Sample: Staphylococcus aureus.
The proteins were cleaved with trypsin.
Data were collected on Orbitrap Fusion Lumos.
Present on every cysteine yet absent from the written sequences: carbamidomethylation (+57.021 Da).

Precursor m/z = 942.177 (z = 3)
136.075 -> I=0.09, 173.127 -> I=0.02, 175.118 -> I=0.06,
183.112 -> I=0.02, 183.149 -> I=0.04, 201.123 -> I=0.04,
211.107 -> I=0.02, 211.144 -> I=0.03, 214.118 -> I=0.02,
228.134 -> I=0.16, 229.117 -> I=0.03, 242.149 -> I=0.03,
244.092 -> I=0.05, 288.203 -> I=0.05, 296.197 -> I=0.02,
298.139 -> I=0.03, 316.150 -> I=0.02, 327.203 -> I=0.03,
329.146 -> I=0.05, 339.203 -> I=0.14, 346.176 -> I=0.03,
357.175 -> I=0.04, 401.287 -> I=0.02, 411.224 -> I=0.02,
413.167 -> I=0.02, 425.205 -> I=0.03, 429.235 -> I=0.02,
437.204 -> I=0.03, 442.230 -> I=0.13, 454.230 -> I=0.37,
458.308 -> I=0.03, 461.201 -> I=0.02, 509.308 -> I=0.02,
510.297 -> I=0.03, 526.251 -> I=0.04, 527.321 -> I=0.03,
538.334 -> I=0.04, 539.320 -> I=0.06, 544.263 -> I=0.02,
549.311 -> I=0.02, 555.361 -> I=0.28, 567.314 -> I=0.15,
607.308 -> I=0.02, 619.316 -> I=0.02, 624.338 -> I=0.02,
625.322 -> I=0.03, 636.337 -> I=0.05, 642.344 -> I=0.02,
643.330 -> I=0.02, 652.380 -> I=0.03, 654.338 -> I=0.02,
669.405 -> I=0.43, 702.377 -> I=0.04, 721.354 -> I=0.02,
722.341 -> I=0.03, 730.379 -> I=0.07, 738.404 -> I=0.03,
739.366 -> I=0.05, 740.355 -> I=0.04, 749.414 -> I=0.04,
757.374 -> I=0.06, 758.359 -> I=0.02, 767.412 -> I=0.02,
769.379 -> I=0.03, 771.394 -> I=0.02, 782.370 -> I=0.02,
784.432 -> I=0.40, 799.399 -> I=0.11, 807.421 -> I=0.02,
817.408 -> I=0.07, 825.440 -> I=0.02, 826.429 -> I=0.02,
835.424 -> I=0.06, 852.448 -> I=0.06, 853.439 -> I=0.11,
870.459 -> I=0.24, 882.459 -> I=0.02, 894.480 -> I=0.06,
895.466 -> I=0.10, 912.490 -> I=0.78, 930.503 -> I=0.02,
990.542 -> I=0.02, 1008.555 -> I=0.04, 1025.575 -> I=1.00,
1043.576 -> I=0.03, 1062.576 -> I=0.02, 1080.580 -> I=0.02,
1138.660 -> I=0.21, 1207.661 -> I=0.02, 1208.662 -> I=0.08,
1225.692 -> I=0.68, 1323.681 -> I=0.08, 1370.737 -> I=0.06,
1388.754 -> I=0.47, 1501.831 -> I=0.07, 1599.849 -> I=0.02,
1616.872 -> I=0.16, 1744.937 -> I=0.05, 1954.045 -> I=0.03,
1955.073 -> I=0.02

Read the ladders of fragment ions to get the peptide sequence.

The 3+ precursor ion, m/z 942.177, has neutral mass 2823.509 Da.

The y ions, taken from the C-terminus, build up from water plus a proton (19.018):
y1 175.118: +156.100 = R
y2 288.203: +113.085 = L/I
y3 401.287: +113.084 = L/I
y4 458.308: +57.021 = G
y5 555.361: +97.053 = P
y6 669.405: +114.044 = N
y7 784.432: +115.027 = D
y8 912.490: +128.058 = Q
y9 1025.575: +113.085 = L/I
y10 1138.660: +113.085 = L/I
y11 1225.692: +87.032 = S
y12 1388.754: +163.062 = Y
y13 1501.831: +113.077 = L/I
y14 1616.872: +115.041 = D
y15 1744.937: +128.065 = Q
y17 1955.073: +210.136 = a gap that could be L/I + P
Last y ion to MH+: 869.44 = an unassigned stretch

b-ion ladder, read starting at the N-terminus, from a single proton (1.007):
b2 228.134: +227.127 = a gap that could be A + R, or L/I + N, or Q + V
b3 327.203: +99.069 = V
b4 442.230: +115.027 = D
b(n) 757.374: +315.144 = an unassigned stretch
b(n) 870.459: +113.085 = L/I
b(n) 1208.662: +338.203 = an unassigned stretch
b(n) 1323.681: +115.019 = D

What the steps support is <gap 227.127>VD<gap 315.144>L<gap 210.136>QDLYSLLQDNPGLLR; they leave the rest open. I and L are not distinguished.

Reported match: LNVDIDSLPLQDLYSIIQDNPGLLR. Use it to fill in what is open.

227.127 Da is LN, whose residues add up to 227.127.
315.144 Da is IDS, whose residues add up to 315.143.
210.136 Da is PL, whose residues add up to 210.137.
Total: 2823.502 Da calculated, 2823.509 Da from the precursor.

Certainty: 95%
Fragment ions: y1 +R (175.12), y2 +L (288.20), y3 +L (401.29), y4 +G (458.31), y5 +P (555.36), y6 +N (669.41), y7 +D (784.43), y8 +Q (912.49), y9 +I (1025.58), y10 +I (1138.66), y11 +S (1225.69), y12 +Y (1388.75), y13 +L (1501.83), y14 +D (1616.87), y15 +Q (1744.94), y17 +PL (1955.07), b2 +LN (228.13), b3 +V (327.20), b4 +D (442.23), b7 +IDS (757.37), b8 +L (870.46), b11 +PLQ (1208.66), b12 +D (1323.68), y5-NH3 (538.33), y6-NH3 (652.38), y7-NH3 (767.41), y8-H2O (894.48), y8-NH3 (895.47), y9-NH3 (1008.56), y12-H2O (1370.74), b2-NH3 (211.11), b4-NH3 (425.21), b7-H2O (739.37), b8-H2O (852.45), b8-NH3 (853.44), b10-H2O (1062.58), int. SL-CO (173.13), int. SL-H2O (183.11), int. LP-CO (183.15), int. SL (201.12), int. LP (211.14), int. NV (214.12), int. DI (229.12), int. LQ (242.15), int. QD (244.09), int. IDS-H2O (298.14), int. IDS (316.15), int. NVD (329.15), int. PLQ (339.20), int. LQD (357.18), int. IDSL (429.24), int. PLQD (454.23), int. PLQDL (567.31), int. PLQDLY (730.38), imm. Y (136.08)